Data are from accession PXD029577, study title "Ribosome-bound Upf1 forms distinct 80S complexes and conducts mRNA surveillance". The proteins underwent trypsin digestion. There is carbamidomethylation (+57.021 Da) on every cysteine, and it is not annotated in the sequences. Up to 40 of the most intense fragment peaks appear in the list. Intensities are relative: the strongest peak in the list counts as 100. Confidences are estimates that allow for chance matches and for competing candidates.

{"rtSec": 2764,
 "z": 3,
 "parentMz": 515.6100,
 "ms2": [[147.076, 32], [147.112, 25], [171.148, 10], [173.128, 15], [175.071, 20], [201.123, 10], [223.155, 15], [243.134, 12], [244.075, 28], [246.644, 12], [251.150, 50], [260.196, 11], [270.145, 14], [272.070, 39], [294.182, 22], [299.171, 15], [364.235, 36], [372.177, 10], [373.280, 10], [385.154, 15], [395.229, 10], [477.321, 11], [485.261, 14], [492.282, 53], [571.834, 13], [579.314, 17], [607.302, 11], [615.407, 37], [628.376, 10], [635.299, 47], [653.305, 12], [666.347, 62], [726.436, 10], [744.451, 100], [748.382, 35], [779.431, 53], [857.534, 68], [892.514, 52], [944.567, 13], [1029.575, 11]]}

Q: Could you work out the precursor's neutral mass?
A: The m/z less the proton mass (1.00728), all multiplied by 3, is 1543.808 Da.

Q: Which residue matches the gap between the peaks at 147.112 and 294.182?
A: Difference 147.070, in line with phenylalanine (F) (residue mass 147.068).

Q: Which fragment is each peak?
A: 147.112 (y1 +K), 294.182 (y2 +F), 395.229 (y3 +T), 492.282 (y4 +P), 246.644 (y4++), 579.314 (y5 +S), 666.347 (y6 +S), 779.431 (y7 +L), 892.514 (y8 +L), 1029.575 (y9 +H), 571.834 (y10++ +L), 628.376 (y11++ +L), 653.305 (b5), 272.070 (b2-H2O), 385.154 (b3-H2O), 635.299 (b5-H2O), 748.382 (b6-H2O), 173.128 (LS-CO internal), 201.123 (LS internal), 223.155 (LH-CO internal), 251.150 (LH internal), 364.235 (LLH internal), 477.321 (LLHL internal)

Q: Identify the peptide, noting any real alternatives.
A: ECLLHLLSSPTFK
ID confidence: secure
Probably co-isolated: SSLEELLLK, 2+, precursor 516.30. Ions: 175.071 (b2), 260.196 (y2), 373.280 (y3), 615.407 (y5), 744.451 (y6), 857.534 (y7), 944.567 (y8)